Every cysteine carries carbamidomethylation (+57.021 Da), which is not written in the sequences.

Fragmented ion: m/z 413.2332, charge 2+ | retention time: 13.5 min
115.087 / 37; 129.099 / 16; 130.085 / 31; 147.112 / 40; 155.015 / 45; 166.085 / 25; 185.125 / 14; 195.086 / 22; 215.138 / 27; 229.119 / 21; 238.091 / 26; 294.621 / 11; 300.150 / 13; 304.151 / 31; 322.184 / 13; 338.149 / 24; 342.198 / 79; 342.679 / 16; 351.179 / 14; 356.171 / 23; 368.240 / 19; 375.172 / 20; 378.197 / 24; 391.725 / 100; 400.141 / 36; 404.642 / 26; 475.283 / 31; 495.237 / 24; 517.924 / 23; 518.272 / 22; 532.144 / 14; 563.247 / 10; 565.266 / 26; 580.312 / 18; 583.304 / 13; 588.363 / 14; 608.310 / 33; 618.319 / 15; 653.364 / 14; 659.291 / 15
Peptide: [Carbamyl]-GHLSGLAK - medium, 75%; alternatively none of these - very low, 25%
Measured neutral mass: 824.452 Da
Peak identities: 147.112 (y1) | 475.283 (y5) | 588.363 (y6) | 238.091 (b2) | 351.179 (b3) | 495.237 (b5) | 608.310 (b6) | 130.085 (y1-NH3) | 580.312 (a6)

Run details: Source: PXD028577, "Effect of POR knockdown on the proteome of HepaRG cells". Sampled organism(s): Homo sapiens. Sample details: strain: HepaRG; material: differentiated HepaRG cells. Digestion protease: trypsin. Spectra from 6550 iFunnel Q-TOF LC/MS.